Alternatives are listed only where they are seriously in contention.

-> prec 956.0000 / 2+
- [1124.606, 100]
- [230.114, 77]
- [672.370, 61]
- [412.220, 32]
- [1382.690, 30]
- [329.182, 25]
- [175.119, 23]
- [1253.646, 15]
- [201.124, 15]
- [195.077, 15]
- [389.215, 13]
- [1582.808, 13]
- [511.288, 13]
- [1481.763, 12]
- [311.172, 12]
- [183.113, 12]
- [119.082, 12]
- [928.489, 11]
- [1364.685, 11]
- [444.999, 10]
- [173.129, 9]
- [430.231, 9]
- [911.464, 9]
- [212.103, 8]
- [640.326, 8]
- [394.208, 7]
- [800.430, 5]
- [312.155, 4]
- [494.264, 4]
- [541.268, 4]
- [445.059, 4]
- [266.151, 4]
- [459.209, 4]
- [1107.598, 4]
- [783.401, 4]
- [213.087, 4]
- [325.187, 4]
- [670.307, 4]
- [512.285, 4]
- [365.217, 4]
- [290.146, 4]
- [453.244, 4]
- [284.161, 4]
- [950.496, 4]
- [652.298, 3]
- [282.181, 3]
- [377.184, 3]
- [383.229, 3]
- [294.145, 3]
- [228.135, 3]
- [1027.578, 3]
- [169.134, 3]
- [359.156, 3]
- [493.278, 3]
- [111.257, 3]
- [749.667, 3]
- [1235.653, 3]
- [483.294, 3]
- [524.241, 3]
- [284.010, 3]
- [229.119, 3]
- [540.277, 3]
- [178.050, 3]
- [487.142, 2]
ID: TQVTVEEPVQQPSVVDR - secure
Calculated mass: 1909.9745 Da | Mass error: +5.7 ppm | Explained intensity: 82% | Cleavages seen: 12 of 16 | Species: Homo sapiens | Precursor neutral mass: 1909.985 Da | Order not fixed by the main ion series: T1-Q2, P8-V9, P12-V14
Fragment assignments:
173.129  internal VT-CO
175.119  y1
183.113  internal VT-H2O
201.124  internal VT
212.103  b2-H2O
213.087  b2-NH3
228.135  internal QV
229.119  internal VE
230.114  b2
266.151  internal PSV-H2O
284.161  internal PSV
290.146  y2
311.172  b3-H2O
312.155  b3-NH3
325.187  internal PVQ
329.182  b3
383.229  internal PSVV
389.215  y3
412.220  b4-H2O
430.231  b4
453.244  internal PVQQ
459.209  internal TVEE
511.288  b5-H2O
640.326  b6-H2O
672.370  y6
783.401  y7-NH3
800.430  y7
911.464  y8-NH3
928.489  y8
1124.606  y10
1253.646  y11
1364.685  y12-H2O
1382.690  y12
1481.763  y13
1582.808  y14

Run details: Sample: Homo sapiens. Ions fragmented via HCD.